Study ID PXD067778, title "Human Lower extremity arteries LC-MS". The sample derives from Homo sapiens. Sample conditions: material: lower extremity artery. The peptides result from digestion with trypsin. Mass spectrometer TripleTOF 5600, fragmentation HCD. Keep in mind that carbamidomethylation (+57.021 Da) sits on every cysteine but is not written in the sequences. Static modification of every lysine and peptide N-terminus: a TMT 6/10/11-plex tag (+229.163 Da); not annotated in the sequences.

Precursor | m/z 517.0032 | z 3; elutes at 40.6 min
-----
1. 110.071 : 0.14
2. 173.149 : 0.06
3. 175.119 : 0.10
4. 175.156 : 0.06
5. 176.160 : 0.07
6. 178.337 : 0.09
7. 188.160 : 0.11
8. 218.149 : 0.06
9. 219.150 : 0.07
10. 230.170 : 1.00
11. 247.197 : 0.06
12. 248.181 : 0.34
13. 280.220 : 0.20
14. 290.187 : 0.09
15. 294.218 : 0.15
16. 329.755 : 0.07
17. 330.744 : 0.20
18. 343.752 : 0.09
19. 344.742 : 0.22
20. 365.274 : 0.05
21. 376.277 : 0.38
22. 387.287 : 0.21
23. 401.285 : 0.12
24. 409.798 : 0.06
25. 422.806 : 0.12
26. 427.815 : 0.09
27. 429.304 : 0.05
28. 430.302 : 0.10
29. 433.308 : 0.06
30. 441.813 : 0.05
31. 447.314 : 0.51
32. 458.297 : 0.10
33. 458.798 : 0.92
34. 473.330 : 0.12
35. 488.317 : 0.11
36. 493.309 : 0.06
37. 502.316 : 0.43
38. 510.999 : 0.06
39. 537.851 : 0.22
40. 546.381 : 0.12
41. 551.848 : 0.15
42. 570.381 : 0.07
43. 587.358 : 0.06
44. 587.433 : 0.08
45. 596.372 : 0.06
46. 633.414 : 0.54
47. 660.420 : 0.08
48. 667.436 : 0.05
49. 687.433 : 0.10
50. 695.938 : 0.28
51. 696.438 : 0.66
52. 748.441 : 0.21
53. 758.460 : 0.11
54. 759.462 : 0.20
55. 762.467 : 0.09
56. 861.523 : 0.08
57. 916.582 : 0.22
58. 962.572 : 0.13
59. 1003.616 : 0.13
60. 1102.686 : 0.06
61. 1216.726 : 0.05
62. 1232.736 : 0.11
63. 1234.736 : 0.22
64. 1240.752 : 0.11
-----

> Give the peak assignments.
y1 at 376.277, y2 at 447.314, y3 at 546.381, y4 at 633.414, y5 at 748.441, y6 at 861.523, y7 at 962.572, b1 at 587.433, b1++ at 294.218, b2++ at 344.742, b3++ at 401.285, b4 at 916.582, b4++ at 458.798, b5 at 1003.616, b5++ at 502.316, b6 at 1102.686, b6++ at 551.848, y2-H2O at 429.304, b5-H2O++ at 493.309, precursor-H2O+++ at 510.999, intact tag at 230.170

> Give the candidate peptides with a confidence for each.
  KTLDSVAK (confidence 99%)

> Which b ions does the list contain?
b1, b2, b3, b4, b5 and b6.

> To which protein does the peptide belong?
Prelamin-A/C (LMNA, P02545), residues 90 to 97.